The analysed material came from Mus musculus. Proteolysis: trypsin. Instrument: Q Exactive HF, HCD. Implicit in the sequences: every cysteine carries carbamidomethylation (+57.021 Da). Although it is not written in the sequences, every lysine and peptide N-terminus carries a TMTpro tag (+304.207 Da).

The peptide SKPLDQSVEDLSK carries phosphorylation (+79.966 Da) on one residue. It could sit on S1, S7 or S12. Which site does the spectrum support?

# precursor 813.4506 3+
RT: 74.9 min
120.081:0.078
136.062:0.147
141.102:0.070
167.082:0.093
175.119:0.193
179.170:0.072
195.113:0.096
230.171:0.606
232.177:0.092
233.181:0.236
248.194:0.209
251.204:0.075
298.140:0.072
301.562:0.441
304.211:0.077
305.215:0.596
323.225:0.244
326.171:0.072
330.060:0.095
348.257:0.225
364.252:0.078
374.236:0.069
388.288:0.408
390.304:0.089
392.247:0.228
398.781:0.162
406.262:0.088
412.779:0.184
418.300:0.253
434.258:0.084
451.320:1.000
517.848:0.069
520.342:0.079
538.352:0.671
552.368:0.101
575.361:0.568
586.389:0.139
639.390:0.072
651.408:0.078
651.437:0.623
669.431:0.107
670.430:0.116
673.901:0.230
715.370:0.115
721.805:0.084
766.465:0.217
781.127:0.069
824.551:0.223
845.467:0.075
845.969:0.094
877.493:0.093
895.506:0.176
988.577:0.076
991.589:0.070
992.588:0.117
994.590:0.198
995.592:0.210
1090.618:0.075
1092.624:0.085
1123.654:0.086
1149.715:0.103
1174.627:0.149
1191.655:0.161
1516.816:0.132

Ion(s) y2 at 538.352, y3 at 651.437 and y4 at 766.465: match for S7, no match for S12. A modification at S7 accounts for b1 at 392.247, b5 2+ at 575.361 and b2 at 824.551, whereas one at S1 does not. The peptide is SKPLDQS[Phospho]VEDLSK, with the modification on S7.

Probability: 0.99
Annotated peaks: y1 (451.320), y2 (538.352), y3 (651.437), y4 (766.465), y5 (895.506), b1 (392.247), b2 (824.551), b2 2+ (412.779), b4 2+ (517.848), b5 (1149.715), b5 2+ (575.361), b6 2+ (639.390), y2-H2O (520.342), y5-H2O (877.493), y8-H3PO4 (1191.655), y11-H3PO4 (1516.816), b7-H3PO4 2+ (673.901), b10-H3PO4 2+ (845.467), a1 (364.252), int PLD (326.171), whole tag (305.215), b10-H3PO4 2+ 13C (845.969)